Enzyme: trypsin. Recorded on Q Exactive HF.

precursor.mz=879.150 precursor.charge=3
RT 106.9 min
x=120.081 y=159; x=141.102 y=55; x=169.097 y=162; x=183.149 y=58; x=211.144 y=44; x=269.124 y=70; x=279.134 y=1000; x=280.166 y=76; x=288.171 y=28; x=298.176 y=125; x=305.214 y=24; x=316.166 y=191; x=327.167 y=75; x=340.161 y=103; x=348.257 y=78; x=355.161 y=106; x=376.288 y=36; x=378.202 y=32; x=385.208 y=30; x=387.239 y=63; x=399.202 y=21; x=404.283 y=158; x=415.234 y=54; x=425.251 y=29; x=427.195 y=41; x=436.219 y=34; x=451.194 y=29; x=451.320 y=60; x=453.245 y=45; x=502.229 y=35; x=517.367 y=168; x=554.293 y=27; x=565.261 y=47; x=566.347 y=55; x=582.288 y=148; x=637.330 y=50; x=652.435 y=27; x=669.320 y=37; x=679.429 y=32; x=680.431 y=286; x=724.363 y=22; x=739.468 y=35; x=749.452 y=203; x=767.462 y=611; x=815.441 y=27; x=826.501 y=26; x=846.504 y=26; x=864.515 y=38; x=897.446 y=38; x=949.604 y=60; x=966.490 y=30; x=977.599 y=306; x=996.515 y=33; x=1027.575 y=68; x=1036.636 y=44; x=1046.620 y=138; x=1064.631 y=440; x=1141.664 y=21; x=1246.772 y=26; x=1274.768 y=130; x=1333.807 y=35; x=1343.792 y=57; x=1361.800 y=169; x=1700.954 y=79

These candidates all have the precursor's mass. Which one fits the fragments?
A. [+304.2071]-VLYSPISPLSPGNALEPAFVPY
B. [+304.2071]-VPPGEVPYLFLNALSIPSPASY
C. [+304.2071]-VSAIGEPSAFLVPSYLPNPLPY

A fits best. Number of matched b and y ions: 12 for A, 1 for B and 2 for C.

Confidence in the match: 99%
Ions assigned: 120.081 immonium F; 141.102 internal PA-CO; 169.097 internal PA; 183.149 internal PI-CO; 211.144 internal PI; 269.124 internal PGN; 279.134 y2; 280.166 internal SPI-H2O; 298.176 internal SPI; 305.214 tag ion; 316.166 internal PAF; 340.161 internal PGNA; 376.288 a1; 378.202 y3; 385.208 internal SPIS; 404.283 b1; 415.234 internal PAFV; 453.245 internal PGNAL; 517.367 b2; 582.288 internal PGNALE; 652.435 a3; 680.431 b3; 739.468 a4; 749.452 b4-H2O; 767.462 b4; 846.504 b5-H2O; 864.515 b5; 949.604 a6; 977.599 b6; 1036.636 a7; 1046.620 b7-H2O; 1064.631 b7; 1246.772 a9; 1274.768 b9; 1333.807 a10; 1343.792 b10-H2O; 1361.800 b10; 1700.954 b14